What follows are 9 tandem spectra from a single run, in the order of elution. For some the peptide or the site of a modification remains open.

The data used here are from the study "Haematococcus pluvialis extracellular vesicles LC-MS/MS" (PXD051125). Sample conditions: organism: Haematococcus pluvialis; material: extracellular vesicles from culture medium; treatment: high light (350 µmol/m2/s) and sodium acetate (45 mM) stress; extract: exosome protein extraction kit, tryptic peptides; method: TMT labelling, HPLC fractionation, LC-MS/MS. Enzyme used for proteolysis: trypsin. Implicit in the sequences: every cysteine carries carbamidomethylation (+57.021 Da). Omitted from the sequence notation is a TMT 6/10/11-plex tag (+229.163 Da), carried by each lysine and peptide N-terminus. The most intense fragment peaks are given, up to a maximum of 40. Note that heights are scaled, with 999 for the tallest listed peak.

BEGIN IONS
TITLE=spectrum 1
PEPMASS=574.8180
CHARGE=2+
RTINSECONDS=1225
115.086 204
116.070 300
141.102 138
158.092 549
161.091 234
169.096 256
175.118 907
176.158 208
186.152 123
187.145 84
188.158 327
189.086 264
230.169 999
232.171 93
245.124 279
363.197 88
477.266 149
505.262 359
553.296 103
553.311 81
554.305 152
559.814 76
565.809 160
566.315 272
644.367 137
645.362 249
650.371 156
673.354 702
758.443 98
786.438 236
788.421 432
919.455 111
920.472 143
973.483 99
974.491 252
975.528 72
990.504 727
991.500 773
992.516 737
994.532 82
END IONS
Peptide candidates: {"MGSPALTSR": 0.95}
Chemical formula: C45[13C]4H86N13[15N]O15S; Bonds covered: 5 of 8
Labelled peaks:
whole tag: 230.169
y1: 175.118
b5: 673.354
y1-NH3: 158.092
y8: 788.421
b3: 505.262
y2-NH3: 245.124
b6: 786.438
precursor-H2O++: 565.809
a3: 477.266
y6: 644.367
a6: 758.443
y3: 363.197

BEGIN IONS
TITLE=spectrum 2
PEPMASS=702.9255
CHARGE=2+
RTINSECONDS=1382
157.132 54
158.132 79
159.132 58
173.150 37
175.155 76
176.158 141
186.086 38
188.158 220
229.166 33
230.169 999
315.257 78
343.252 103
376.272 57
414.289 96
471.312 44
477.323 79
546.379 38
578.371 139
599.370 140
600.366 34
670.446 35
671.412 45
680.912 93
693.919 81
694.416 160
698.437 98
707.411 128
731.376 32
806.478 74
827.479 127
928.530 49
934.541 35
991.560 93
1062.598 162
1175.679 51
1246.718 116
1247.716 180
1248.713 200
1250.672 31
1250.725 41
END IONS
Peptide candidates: {"IAGQVETTK": 0.99}
Chemical formula: C56[13C]8H111N13[15N]2O19; Bonds covered: 8 of 8
Labelled peaks:
whole tag: 230.169
y8: 1062.598
precursor-NH3++: 694.416
b4: 599.370
y3: 578.371
y4: 707.411
b6: 827.479
b1: 343.252
b5: 698.437
b2: 414.289
y7: 991.560
precursor-H2O++: 693.919
y2: 477.323
a1: 315.257
y5: 806.478
y1: 376.272
b7: 928.530
b3: 471.312
y6: 934.541
a5: 670.446

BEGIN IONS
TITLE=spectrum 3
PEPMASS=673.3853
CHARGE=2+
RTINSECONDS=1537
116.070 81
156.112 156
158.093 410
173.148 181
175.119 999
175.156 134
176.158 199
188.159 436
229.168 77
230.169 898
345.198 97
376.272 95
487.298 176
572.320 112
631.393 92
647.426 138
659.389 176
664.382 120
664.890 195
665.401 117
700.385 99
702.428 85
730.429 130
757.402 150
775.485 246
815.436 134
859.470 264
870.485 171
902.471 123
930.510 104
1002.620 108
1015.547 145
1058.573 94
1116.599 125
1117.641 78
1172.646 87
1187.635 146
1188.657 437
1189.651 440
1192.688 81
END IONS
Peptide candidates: {"TLSQAEAQLR": 0.99}
Chemical formula: C54[13C]4H101N16[15N]O19; Bonds covered: 9 of 9
Labelled peaks:
y1: 175.119
whole tag: 230.169
y1-NH3: 158.093
b6: 859.470
precursor-H2O++ 13C: 664.890
b4: 659.389
y4: 487.298
y9: 1015.547
y7: 815.436
b5: 730.429
y8: 902.471
precursor-H2O++: 664.382
b7: 930.510
b8: 1058.573
a4: 631.393

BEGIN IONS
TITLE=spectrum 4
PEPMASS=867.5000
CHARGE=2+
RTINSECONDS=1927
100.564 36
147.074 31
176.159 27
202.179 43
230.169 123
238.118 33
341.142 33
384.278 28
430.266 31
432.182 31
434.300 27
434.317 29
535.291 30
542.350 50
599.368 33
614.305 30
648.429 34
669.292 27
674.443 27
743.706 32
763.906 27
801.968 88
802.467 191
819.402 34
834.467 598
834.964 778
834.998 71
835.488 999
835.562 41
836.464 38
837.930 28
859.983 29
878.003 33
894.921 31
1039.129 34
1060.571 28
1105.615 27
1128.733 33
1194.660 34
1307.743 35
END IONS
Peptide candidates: {"AQLGGGSLM[+15.9949]AGGLK": 0.60, "none of these": 0.40}
Labelled peaks:
whole tag: 230.169
b3: 542.350
b4: 599.368
b9: 1060.571
y5: 674.443

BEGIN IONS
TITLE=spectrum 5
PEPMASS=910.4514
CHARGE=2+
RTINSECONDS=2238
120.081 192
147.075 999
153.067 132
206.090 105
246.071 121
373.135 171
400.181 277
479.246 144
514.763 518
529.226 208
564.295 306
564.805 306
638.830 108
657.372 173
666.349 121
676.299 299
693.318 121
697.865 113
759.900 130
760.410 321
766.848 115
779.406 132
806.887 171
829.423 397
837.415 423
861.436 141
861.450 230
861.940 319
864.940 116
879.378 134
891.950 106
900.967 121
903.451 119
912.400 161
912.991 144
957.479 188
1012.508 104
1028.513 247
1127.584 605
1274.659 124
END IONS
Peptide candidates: {"GQELGDQAVFGVNEQ": 0.99}
Chemical formula: C75[13C]4H123N20[15N]O28; Bonds covered: 7 of 14
Labelled peaks:
y1: 147.075
b9: 1127.584
b6: 829.423
y6-NH3: 676.299
int. GVNE: 400.181
b8: 1028.513
y5-NH3: 529.226
Imm-F: 120.081
b7: 957.479
b4: 657.372
y3-NH3: 373.135
b10: 1274.659
y6: 693.318

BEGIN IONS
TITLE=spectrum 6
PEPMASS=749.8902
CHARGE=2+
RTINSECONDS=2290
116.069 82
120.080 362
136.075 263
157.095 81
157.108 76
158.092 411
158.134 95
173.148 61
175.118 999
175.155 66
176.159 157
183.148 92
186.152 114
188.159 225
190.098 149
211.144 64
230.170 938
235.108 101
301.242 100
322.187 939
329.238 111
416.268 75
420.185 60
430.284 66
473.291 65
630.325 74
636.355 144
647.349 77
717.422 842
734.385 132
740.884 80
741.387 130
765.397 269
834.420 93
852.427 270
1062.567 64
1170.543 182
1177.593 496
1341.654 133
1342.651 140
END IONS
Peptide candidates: {"VSGYESPLDFR": 0.99}
Chemical formula: C65[13C]4H104N15[15N]O21; Bonds covered: 9 of 10
Labelled peaks:
y1: 175.118
y2: 322.187
whole tag: 230.170
b9: 1177.593
y1-NH3: 158.092
Imm-F: 120.080
b6: 852.427
b5: 765.397
Imm-Y: 136.075
y10: 1170.543
b4: 636.355
y6: 734.385
precursor-H2O++ 13C: 741.387
b1: 329.238
a1: 301.242
b6-H2O: 834.420
int. PL-CO: 183.148
precursor-H2O++: 740.884
y5: 647.349
y1-H2O: 157.108
b2: 416.268
y5-NH3: 630.325
b3: 473.291
b8: 1062.567
int. PL: 211.144
y3-NH3: 420.185

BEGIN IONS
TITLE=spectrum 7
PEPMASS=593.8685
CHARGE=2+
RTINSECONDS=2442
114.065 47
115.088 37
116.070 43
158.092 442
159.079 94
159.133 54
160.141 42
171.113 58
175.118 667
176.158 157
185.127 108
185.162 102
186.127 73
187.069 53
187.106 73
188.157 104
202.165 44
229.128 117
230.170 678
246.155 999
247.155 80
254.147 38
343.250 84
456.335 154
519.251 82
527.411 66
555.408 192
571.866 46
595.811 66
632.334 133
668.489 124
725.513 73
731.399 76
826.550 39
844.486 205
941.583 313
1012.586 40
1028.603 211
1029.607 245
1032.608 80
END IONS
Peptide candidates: {"LLVLGTDAR": 0.99}
Chemical formula: C50[13C]4H96N13[15N]O15; Bonds covered: 8 of 8
Labelled peaks:
y2: 246.155
whole tag: 230.170
y1: 175.118
y1-NH3: 158.092
b7: 941.583
y8: 844.486
b3: 555.408
b2: 456.335
y6: 632.334
b4: 668.489
y2-NH3: 229.128
b1: 343.250
y5: 519.251
y7: 731.399
b5: 725.513
a3: 527.411
int. LG: 171.113
int. DA: 187.069
b6: 826.550

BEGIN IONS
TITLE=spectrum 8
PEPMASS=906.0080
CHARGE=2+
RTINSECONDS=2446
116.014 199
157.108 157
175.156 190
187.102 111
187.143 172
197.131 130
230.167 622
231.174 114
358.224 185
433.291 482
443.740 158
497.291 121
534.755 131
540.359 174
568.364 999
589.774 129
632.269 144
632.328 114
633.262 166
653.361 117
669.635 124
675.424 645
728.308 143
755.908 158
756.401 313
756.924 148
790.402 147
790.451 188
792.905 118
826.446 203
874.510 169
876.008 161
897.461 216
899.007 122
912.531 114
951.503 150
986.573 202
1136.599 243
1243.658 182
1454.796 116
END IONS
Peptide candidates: {"AGPLPCPVDLEGK": 0.99}
Chemical formula: C75[13C]8H137N17[15N]2O23S; Bonds covered: 7 of 12
Labelled peaks:
b4: 568.364
y4: 675.424
y2: 433.291
b9: 1136.599
y7: 986.573
y5: 790.451
b2: 358.224
y9: 1243.658
y12++: 755.908

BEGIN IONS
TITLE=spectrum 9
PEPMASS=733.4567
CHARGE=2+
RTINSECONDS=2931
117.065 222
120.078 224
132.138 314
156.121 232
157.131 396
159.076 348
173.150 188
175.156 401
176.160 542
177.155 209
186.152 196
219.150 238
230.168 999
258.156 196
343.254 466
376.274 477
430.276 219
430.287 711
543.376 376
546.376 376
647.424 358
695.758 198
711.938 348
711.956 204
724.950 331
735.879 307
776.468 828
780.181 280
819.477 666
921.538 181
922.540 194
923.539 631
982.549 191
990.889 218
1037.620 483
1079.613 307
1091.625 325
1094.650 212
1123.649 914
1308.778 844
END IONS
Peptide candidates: {"LSIFETGIK": 0.99}
Chemical formula: C63[13C]8H118N12[15N]2O18; Bonds covered: 7 of 8
Labelled peaks:
whole tag: 230.168
y8: 1123.649
y5: 776.468
b2: 430.287
b5: 819.477
y6: 923.539
y1: 376.274
b1: 343.254
b3: 543.376
y3: 546.376
y4: 647.424
int. TG: 159.076
precursor-NH3++: 724.950
Imm-F: 120.078